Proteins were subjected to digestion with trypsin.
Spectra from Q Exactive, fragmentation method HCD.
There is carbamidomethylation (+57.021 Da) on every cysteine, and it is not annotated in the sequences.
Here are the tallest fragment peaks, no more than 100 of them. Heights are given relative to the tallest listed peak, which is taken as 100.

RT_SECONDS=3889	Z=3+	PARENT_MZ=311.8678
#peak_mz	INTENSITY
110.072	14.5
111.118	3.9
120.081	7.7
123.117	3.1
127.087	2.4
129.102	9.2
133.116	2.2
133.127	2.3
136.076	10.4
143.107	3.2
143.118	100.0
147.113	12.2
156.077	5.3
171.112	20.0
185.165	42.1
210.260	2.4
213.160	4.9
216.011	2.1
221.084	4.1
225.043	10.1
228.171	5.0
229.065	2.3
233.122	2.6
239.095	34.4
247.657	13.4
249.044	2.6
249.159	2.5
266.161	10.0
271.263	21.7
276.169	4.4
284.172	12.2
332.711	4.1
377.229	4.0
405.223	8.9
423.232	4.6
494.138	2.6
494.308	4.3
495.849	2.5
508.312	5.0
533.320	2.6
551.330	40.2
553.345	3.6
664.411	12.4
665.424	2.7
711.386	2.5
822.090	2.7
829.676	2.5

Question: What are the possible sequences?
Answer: GLVLGPLHK
Probability: 0.99
Other candidates: -

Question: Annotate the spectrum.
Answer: 147.113: y1, 284.172: y2, 494.308: y4, 247.657: y4(2+), 551.330: y5, 276.169: y5(2+), 664.411: y6, 332.711: y6(2+), 171.112: b2, 129.102: y1-H2O, 266.161: y2-H2O, 143.118: a2, 185.165: int(LV-CO), 213.160: int(LV), 405.223: int(GPLH), 110.072: imm. H